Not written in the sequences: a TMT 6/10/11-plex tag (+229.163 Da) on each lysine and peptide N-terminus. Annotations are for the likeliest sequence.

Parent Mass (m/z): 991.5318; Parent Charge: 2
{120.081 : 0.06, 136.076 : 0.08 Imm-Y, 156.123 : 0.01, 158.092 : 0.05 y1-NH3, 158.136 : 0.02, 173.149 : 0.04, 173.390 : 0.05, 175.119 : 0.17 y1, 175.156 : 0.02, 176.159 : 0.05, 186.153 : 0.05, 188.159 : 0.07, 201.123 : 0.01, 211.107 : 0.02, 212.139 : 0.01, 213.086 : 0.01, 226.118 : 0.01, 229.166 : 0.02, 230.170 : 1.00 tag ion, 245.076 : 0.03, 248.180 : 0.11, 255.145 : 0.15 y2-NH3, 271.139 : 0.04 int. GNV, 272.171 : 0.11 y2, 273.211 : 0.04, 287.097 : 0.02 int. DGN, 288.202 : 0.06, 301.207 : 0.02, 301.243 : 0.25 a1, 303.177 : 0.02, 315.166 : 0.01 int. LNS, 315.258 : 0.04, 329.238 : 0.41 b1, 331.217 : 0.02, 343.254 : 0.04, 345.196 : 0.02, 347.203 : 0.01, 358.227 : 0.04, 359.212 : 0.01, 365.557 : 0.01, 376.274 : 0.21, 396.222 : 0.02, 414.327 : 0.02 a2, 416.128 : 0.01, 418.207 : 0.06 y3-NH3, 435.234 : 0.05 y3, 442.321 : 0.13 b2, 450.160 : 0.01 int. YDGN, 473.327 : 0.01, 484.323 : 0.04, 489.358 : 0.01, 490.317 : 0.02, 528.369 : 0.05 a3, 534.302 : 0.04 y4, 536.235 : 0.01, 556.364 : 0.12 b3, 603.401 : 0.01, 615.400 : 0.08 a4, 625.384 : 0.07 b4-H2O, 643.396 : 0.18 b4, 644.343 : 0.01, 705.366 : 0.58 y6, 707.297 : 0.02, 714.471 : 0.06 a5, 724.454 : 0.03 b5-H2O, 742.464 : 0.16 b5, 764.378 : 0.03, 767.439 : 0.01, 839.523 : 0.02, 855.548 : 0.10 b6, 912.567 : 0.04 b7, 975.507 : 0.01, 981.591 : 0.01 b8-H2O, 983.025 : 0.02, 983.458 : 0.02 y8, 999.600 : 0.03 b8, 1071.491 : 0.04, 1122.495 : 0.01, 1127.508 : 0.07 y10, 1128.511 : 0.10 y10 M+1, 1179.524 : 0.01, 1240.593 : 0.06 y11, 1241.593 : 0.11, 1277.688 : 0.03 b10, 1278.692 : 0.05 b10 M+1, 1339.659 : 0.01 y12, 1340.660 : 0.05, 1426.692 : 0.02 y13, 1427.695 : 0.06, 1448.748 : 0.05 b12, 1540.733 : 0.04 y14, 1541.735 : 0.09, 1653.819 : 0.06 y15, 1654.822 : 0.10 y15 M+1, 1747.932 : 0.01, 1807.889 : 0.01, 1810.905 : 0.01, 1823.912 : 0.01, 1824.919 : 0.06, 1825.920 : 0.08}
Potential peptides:
1) VLNSVLGSYDGNVYPR - confident
Backbone bonds with an ion: 13 of 15 | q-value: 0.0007 | Organism: Drosophila melanogaster | Neutral mass: 1981.049 Da

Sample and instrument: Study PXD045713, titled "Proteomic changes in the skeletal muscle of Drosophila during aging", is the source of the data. The sample analysed here came from Drosophila melanogaster. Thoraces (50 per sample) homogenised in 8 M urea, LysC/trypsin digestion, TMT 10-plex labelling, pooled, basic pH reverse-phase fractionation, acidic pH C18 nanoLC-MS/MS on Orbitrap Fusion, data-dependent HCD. Sample details: run type: fraction series; strain: w1118; material: thorax (skeletal muscle), male; mixed conditions: age 1 week and 8 weeks; fraction: 7. Protease used: trypsin. Mass spectrometer Orbitrap Fusion, fragmentation HCD.